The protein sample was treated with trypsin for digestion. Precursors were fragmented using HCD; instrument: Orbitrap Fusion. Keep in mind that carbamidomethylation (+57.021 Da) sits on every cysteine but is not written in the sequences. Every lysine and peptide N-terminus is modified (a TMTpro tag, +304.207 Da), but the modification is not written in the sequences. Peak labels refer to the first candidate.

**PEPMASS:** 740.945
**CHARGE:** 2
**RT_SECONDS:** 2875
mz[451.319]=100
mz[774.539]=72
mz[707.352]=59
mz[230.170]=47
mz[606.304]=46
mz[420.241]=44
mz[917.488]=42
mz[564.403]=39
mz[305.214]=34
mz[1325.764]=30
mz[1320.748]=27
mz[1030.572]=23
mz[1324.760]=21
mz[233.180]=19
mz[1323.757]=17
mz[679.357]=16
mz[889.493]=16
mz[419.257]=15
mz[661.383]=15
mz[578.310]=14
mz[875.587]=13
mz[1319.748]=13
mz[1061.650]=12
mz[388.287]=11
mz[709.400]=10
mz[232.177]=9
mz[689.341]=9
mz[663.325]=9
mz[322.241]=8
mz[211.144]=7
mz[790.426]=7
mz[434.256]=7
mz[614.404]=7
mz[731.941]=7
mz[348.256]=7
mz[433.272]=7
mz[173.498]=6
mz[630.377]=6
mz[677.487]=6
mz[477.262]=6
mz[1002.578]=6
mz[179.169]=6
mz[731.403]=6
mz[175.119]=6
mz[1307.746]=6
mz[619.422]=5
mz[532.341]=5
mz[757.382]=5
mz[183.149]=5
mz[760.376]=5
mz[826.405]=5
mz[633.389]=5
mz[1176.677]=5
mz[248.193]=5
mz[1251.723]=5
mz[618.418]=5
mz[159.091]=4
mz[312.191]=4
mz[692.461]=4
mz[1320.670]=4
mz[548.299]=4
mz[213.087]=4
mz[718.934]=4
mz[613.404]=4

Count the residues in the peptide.
Peptide length = 8 residues.

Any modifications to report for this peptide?
Negative.

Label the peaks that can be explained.
m/z 183.149: PL-CO internal
m/z 211.144: PL internal
m/z 305.214: whole tag
m/z 312.191: TPL internal
m/z 420.241: b1+
m/z 451.319: y1+
m/z 477.262: b2+
m/z 564.403: y2+
m/z 578.310: a3+
m/z 606.304: b3+
m/z 677.487: y3+
m/z 679.357: a4+
m/z 689.341: b4-H2O+
m/z 707.352: b4+
m/z 731.941: precursor-H2O++
m/z 774.539: y4+
m/z 875.587: y5+
m/z 889.493: a6+
m/z 917.488: b6+
m/z 1002.578: a7+
m/z 1030.572: b7+
m/z 1061.650: y7+

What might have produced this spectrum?
DGETPLIK
Conf.: 0.99

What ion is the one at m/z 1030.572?
You are looking at b7+ at m/z 1030.572, which corresponds to the first 7 residues (DGETPLI), charge 1+.